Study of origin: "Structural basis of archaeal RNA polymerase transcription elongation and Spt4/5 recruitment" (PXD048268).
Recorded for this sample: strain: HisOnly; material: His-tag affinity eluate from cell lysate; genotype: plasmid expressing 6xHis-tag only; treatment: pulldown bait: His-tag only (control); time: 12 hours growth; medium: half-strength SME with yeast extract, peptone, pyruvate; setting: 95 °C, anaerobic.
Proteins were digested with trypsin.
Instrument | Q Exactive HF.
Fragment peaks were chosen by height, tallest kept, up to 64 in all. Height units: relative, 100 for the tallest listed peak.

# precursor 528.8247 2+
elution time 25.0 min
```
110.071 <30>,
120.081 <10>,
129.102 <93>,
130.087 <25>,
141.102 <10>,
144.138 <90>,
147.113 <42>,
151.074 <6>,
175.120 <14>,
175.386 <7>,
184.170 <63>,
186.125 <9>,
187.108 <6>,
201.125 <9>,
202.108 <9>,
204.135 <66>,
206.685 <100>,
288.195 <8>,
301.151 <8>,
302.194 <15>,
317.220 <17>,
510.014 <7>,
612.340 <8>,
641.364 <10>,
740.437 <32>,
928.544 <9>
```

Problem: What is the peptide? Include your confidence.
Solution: KGDLVQVIGK
Confidence: 0.99

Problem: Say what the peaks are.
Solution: 147.113 = y1+, 204.135 = y2+, 317.220 = y3+, 928.544 = y9+, 186.125 = b2+, 301.151 = b3+, 641.364 = b6+, 740.437 = b7+, 129.102 = y1-H2O+, 130.087 = y1-NH3+, 187.108 = y2-NH3+